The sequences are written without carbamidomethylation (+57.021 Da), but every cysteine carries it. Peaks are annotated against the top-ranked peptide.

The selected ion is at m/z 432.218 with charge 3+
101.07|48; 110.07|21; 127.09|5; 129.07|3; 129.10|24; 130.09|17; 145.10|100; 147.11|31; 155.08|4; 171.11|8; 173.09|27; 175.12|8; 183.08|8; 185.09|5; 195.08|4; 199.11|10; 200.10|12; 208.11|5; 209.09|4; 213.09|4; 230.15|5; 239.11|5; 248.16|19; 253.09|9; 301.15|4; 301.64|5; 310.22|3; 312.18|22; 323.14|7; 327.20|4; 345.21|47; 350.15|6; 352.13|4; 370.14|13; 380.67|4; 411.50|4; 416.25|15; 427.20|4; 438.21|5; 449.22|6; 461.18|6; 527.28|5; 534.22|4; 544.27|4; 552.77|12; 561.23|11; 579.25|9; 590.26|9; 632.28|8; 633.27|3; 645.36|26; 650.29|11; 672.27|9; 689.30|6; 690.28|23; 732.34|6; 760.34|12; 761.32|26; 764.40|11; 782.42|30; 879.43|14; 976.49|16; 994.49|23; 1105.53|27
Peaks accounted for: Q immonium 101.07, H immonium 110.07, y(1)-H2O 129.10, y(1)-NH3 130.09, a(2) 145.10, y(1) 147.11, b(2)-H2O 155.08, int(PT-CO) 171.11, b(2) 173.09, int(PD-CO) 185.09, int(PT) 199.11, int(AQ) 200.10, int(PD) 213.09, y(2)-H2O 230.15, int(HT) 239.11, y(2) 248.16, int(DH) 253.09, b(3) 301.15, y(3)-H2O 327.20, y(3) 345.21, int(PDH) 350.15, y(4) 416.25, int(HTQA) 438.21, y(8) 2+ 449.22, y(5)-NH3 527.28, y(10)-H2O 2+ 552.77, int(PDHTQ) 579.25, b(6)-H2O 632.28, b(6)-NH3 633.27, y(6) 645.36, b(6) 650.29, y(7)-H2O 764.40, y(7) 782.42, y(8)-H2O 879.43, y(9)-H2O 976.49, y(9) 994.49, y(10)-NH3 1105.53
Putative peptide: TAQPDHTQAPTK (very high)
Calculated mass: 1293.6313 Da | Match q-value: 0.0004 | Precursor neutral mass: 1293.632 Da

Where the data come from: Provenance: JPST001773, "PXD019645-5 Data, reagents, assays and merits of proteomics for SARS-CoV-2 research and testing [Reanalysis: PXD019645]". Peptides were generated by digestion with trypsin. Source instrument: Orbitrap Fusion Lumos.